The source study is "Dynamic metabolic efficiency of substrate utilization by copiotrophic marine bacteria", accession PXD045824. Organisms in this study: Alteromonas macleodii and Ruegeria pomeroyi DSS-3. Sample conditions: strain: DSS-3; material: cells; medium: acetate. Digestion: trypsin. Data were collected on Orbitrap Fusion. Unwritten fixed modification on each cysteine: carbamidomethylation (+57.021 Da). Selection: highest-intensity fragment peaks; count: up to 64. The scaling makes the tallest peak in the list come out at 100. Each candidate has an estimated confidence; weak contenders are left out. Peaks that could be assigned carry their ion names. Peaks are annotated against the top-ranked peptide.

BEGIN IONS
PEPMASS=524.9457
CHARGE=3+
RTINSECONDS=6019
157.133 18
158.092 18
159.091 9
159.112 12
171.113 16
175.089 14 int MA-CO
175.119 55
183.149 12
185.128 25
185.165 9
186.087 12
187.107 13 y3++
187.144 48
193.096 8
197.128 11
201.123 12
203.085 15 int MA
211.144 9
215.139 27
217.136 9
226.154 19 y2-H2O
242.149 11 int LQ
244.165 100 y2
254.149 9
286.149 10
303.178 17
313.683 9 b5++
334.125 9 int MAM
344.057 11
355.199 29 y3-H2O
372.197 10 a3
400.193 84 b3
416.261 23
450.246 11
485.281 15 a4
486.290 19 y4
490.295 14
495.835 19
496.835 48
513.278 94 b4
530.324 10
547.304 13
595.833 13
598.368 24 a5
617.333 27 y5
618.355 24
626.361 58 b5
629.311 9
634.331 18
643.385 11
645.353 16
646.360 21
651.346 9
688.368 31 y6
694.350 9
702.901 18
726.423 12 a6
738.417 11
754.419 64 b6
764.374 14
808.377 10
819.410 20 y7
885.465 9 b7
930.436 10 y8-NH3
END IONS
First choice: RNEILQMAMLEPK
Est. probability: 99%
Mods: none
Elemental formula: C67H117N19O20S2
Calculated mass: 1571.8164 Da
Protein's organism: Ruegeria pomeroyi
Precursor neutral mass: 1571.815 Da
Order not fixed by the main ion series: R1-E3, P12-K13